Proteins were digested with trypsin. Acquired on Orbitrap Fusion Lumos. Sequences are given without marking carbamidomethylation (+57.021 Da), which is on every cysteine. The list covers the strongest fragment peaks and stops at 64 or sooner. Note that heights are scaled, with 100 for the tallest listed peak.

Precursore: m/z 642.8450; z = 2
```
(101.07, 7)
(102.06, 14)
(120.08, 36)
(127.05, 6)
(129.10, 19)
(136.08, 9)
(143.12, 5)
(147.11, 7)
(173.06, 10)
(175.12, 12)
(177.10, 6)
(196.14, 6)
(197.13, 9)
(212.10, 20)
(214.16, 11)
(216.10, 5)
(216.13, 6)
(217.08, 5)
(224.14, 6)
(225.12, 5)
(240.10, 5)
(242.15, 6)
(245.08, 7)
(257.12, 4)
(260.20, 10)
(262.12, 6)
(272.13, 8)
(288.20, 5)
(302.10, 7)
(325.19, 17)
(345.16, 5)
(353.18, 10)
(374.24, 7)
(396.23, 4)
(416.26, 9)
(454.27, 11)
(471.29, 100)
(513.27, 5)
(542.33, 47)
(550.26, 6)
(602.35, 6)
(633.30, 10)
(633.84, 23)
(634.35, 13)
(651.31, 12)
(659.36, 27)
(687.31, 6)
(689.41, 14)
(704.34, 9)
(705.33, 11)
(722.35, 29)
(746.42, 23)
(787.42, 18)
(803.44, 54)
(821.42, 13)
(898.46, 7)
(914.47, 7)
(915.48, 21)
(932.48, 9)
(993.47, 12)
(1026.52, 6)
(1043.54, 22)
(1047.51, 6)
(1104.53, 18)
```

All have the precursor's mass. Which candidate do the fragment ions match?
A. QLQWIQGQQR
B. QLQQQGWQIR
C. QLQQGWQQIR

Selected: B, QLQQQGWQIR.

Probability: 99%
Annotated peaks: 101.07 (a1); 175.12 (y1); 214.16 (a2); 224.14 (b2-H2O); 225.12 (b2-NH3); 242.15 (b2); 288.20 (y2); 353.18 (b3-NH3); 416.26 (y3); 602.35 (y4); 633.84 (precursor-H2O(2+)); 659.36 (y5); 787.42 (y6); 898.46 (y7-NH3); 915.48 (y7); 1026.52 (y8-NH3); 1043.54 (y8)
Further peaks fit a co-eluting peptide: SKGYNTAVGDEGGFAPNLK [z=3] - 147.11 (y1); 216.13 (b2); 260.20 (y2); 374.24 (y3); 471.29 (y4); 542.33 (y5); 550.26 (b5); 651.31 (b6); 722.35 (b7); 746.42 (y7); 803.44 (y8); 821.42 (b8); 932.48 (y9); 993.47 (b10); 1047.51 (y10); 1104.53 (y11)